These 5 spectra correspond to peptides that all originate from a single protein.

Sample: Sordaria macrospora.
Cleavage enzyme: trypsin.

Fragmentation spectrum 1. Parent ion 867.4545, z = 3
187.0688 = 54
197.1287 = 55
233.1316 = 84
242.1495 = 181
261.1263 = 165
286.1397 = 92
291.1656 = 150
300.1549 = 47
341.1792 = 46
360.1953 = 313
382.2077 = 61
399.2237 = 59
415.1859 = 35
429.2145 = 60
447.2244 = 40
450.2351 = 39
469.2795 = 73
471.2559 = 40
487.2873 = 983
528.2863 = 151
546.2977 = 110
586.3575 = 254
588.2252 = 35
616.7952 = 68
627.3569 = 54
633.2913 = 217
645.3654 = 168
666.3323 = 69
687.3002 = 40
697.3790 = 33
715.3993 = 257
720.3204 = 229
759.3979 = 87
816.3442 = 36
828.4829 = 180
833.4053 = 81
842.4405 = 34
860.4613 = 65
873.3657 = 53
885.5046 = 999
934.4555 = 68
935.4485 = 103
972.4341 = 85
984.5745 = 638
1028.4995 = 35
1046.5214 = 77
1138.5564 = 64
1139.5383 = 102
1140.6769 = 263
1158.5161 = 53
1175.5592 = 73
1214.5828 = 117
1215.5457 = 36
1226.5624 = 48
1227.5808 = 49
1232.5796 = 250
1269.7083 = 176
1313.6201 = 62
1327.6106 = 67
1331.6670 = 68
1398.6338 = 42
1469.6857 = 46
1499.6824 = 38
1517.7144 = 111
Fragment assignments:
- y3 +GSK, 291.1656
- y5 +PV, 487.2873
- y6 +V, 586.3575
- y7 +E, 715.3993
- y8 +L, 828.4829
- y9 +G, 885.5046
- y10 +V, 984.5745
- y12 +GV, 1140.6769
- y13 +E, 1269.7083
- y17 2+, 842.4405
- b2 +M[Oxidation]L, 261.1263
- b3 +V, 360.1953
- b4 +S, 447.2244
- b5 +V, 546.2977
- b6 +V, 645.3654
- b7 +N, 759.3979
- b8 +T, 860.4613
- b10 +GE, 1046.5214
- b11 +E, 1175.5592
- b12 +G, 1232.5796
- b13 +V, 1331.6670
- b15 +EG, 1517.7144
- y5-H2O, 469.2795
- y7-H2O, 697.3790
- b2-CH4SO, 197.1287
- b4-H2O, 429.2145
- b5-H2O, 528.2863
- b6-H2O, 627.3569
- b10-H2O, 1028.4995
- b12-H2O, 1214.5828
- b12-NH3, 1215.5457
- a2, 233.1316
- int(EGV), 286.1397
- int(GLE), 300.1549
- int(PVGS), 341.1792
- int(VGLE), 399.2237
- int(EEGV), 415.1859
First choice: M[Oxidation]LVSVVNTGEEGVEGVVGLEVPVGSK
Confidence in the match: 99%
Looks chimeric with: GAIISAAGDSTWAATSGFTLSPEEMK [z=3] - b3 242.1495, y5 633.2913, y6 720.3204, y7 833.4053, y8 934.4555

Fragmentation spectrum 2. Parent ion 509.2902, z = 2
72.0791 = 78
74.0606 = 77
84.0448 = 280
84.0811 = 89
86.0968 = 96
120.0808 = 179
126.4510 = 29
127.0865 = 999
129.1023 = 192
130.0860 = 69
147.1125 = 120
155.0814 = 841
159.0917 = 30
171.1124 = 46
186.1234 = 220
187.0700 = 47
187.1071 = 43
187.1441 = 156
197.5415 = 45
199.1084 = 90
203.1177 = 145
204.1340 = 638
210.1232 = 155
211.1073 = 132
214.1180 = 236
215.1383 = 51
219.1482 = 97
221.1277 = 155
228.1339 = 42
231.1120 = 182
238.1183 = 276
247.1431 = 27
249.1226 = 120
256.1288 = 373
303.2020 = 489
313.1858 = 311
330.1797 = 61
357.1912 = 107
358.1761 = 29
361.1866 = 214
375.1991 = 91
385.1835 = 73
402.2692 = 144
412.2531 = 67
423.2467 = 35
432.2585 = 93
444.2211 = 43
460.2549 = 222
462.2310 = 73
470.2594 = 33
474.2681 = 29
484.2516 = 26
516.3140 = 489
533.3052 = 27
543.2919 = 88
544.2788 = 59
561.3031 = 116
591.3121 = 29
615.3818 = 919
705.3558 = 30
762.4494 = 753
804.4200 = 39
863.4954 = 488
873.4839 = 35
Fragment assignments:
- y1 +K, 147.1125
- y2 +G, 204.1340
- y3 +V, 303.2020
- y4 +V, 402.2692
- y5 +N, 516.3140
- y6 +V, 615.3818
- y7 +F, 762.4494
- y8 +T, 863.4954
- b2 +GP, 155.0814
- b3 +T, 256.1288
- y1-H2O, 129.1023
- y1-NH3, 130.0860
- y2-H2O, 186.1234
- y2-NH3, 187.1071
- y8-H2O 2+, 423.2467
- b3-H2O, 238.1183
- b4-H2O, 385.1835
- b5-H2O, 484.2516
- a2, 127.0865
- a3, 228.1339
- int(PT-CO), 171.1124
- int(PT), 199.1084
- int(VN), 214.1180
- int(FV-CO), 219.1482
- int(TF-CO), 221.1277
- int(TF-H2O), 231.1120
- int(FV), 247.1431
- int(TF), 249.1226
- int(VNV), 313.1858
- int(FVN), 361.1866
- int(VNVV), 412.2531
- int(FVNV), 460.2549
- int(TFVN), 462.2310
- V immonium, 72.0791
- T immonium, 74.0606
- K-NH3 immonium, 84.0811
- F immonium, 120.0808
First choice: GPTFVNVVGK
Confidence in the match: 99%

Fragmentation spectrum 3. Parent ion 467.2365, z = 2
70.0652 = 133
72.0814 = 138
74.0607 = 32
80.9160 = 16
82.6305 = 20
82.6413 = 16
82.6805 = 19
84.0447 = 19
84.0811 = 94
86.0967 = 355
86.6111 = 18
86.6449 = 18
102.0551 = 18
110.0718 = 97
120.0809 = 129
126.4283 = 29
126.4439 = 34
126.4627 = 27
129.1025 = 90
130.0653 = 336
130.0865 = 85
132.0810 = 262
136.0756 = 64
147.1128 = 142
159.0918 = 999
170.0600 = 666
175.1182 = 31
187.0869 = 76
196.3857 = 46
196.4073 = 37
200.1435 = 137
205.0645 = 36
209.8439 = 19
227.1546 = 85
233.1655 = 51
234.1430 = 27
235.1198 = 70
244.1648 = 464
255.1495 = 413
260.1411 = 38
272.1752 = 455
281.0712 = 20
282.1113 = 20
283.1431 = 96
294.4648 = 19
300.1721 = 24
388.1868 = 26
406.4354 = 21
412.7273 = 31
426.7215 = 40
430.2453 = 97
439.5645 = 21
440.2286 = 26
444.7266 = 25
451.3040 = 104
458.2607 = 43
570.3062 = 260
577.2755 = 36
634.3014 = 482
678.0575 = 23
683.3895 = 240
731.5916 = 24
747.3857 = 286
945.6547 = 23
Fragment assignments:
- y1 +K, 147.1128
- y2 +P, 244.1648
- y3 +W, 430.2453
- y4 +M[Oxidation], 577.2755
- y5 +G, 634.3014
- y6 +L, 747.3857
- b2 +WL, 300.1721
- y1-H2O, 129.1025
- y1-NH3, 130.0865
- y5-CH4SO, 570.3062
- y6-CH4SO, 683.3895
- b4-CH4SO, 440.2286
- a2, 272.1752
- int(GM[Oxidation]), 205.0645
- P immonium, 70.0652
- K-NH3 immonium, 84.0811
- L/I immonium, 86.0967
- W immonium, 159.0918
First choice: WLGM[Oxidation]WPK
Confidence in the match: 99%

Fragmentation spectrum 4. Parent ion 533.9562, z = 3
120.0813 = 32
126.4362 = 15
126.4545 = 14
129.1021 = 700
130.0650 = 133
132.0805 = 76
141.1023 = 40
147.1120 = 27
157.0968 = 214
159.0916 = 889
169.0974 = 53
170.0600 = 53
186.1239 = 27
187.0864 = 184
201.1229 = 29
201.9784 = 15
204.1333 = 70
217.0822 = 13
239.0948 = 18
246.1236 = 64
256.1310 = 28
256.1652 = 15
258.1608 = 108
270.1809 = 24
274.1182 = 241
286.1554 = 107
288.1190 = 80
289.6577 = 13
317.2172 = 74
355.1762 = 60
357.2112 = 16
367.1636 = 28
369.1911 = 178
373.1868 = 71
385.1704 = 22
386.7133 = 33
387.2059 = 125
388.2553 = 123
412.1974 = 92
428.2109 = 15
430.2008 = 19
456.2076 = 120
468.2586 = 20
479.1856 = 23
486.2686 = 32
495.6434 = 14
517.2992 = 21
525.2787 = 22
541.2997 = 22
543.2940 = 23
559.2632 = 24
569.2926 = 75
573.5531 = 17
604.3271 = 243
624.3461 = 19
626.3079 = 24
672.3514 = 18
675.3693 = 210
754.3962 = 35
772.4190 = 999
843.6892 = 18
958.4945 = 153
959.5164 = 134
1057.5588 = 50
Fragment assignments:
- y1 +K, 147.1120
- y2 +G, 204.1333
- y3 +L, 317.2172
- y4 +A, 388.2553
- y5 +E, 517.2992
- y6 +S, 604.3271
- y7 +A, 675.3693
- y8 +P, 772.4190
- y8 2+, 386.7133
- y9 +W, 958.4945
- y10 +V, 1057.5588
- b2 +GV, 157.0968
- b3 +L, 270.1809
- b4 +S, 357.2112
- b5 +W, 543.2940
- y2-H2O, 186.1239
- y8-H2O, 754.3962
- b5-H2O, 525.2787
- b6-H2O, 624.3461
- a2, 129.1021
- int(PA-CO), 141.1023
- int(PA), 169.0974
- int(LS), 201.1229
- int(SE), 217.0822
- int(SW-CO), 246.1236
- int(PAS), 256.1310
- int(WV-CO), 258.1608
- int(SW), 274.1182
- int(WV), 286.1554
- int(ASE), 288.1190
- int(WPA), 355.1762
- int(SWV), 373.1868
- int(PASE), 385.1704
- int(PASEA), 456.2076
- int(VLSW), 486.2686
- int(SWVW), 559.2632
- int(PASEAL), 569.2926
- W immonium, 159.0916
First choice: GVLSWVWPASEALGK
Confidence in the match: 99%

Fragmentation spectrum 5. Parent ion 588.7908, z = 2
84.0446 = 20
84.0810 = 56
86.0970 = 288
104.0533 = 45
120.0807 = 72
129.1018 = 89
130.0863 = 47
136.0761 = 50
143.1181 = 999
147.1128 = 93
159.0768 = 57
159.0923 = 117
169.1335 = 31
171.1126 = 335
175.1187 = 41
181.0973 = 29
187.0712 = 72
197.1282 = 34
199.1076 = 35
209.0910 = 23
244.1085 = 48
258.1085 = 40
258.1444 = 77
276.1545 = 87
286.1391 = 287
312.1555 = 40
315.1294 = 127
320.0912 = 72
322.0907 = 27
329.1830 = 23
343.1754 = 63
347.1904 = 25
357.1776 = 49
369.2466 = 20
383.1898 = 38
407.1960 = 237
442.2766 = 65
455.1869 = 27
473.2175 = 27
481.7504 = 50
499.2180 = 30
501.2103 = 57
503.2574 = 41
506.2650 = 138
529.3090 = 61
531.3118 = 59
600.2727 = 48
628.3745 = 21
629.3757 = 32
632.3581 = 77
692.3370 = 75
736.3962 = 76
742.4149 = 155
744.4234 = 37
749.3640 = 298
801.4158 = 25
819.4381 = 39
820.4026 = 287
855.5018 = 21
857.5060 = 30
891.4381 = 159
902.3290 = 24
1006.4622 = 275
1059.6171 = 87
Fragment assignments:
- y1 +K, 147.1128
- y2 +E, 276.1545
- y3 +M, 407.1960
- y4 +V, 506.2650
- y5 +W, 692.3370
- y6 +G, 749.3640
- y7 +A, 820.4026
- y8 +A, 891.4381
- y9 +D, 1006.4622
- b2 +GI, 171.1126
- b3 +D, 286.1391
- b4 +A, 357.1776
- y1-H2O, 129.1018
- y1-NH3, 130.0863
- a2, 143.1181
- a3, 258.1444
- a4, 329.1830
- int(DA-CO), 159.0768
- int(DA), 187.0712
- int(GW), 244.1085
- int(DAA), 258.1085
- int(DAAG), 315.1294
- int(GWV), 343.1754
- E-H2O immonium, 84.0446
- K-NH3 immonium, 84.0810
- L/I immonium, 86.0970
- M immonium, 104.0533
- W immonium, 159.0923
First choice: GIDAAGWVMEK
Confidence in the match: 99%

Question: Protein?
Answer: Glycoside hydrolase family 30 protein (SMACR_04400, A0A8S8ZSW8).

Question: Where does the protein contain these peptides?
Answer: WLGMWPK (398-404), GVLSWVWPASEALGK (442-456), GPTFVNVVGK (480-489), GIDAAGWVMEK (494-504), MLVSVVNTGEEGVEGVVGLEVPVGSK (511-536).

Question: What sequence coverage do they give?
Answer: 12% (69 of 578 residues).